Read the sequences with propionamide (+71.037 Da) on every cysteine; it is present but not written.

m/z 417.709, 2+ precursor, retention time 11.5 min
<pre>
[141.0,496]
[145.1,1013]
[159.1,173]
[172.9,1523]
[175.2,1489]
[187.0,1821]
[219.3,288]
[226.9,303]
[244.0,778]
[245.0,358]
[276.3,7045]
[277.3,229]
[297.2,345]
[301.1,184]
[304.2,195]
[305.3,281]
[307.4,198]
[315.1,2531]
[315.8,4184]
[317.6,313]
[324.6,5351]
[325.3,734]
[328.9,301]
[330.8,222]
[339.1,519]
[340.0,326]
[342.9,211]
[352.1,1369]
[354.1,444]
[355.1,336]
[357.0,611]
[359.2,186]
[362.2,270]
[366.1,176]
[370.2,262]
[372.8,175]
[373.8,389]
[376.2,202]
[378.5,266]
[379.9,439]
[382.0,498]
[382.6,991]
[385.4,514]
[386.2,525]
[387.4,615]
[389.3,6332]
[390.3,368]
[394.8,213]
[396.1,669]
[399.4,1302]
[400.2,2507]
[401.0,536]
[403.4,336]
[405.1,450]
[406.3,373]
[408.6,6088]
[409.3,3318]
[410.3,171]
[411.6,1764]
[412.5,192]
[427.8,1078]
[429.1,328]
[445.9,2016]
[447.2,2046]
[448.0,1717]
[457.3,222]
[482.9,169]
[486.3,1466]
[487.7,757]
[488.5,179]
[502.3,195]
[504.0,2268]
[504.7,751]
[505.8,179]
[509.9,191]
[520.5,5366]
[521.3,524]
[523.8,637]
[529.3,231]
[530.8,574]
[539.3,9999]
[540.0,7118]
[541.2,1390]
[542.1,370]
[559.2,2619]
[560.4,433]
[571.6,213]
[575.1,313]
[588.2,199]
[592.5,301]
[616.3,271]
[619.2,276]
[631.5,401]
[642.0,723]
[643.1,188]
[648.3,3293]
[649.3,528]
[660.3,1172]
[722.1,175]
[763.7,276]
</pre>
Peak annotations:
175.2 y1
276.3 y2
389.3 y3
520.5 y4
648.3 y5
324.6 y5++
187.0 b2
315.1 b3
445.9 b4
559.2 b5
660.3 b6
297.2 b3-H2O
408.6 precursor-H2O++
390.3 y3 M+1
521.3 y4 M+1
560.4 b5 M+1
649.3 y5 M+1
Candidate: ADQMITR - 0.99
Calculated monoisotopic mass: 833.4065 Da; Matched intensity: 41%; Cleavages seen: 5 of 6; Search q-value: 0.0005; Species: Eubacterium maltosivorans; Measured neutral mass: 833.403 Da

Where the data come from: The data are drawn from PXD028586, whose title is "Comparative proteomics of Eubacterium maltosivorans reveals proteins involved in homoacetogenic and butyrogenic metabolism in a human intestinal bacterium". The sample analysed here came from Eubacterium maltosivorans. Conditions of this sample: material: cells; time: late exponential phase. Proteins were subjected to digestion with trypsin. MS instrument: LTQ Orbitrap | fragmentation: CID. Fragment tolerance: 0.5 m/z.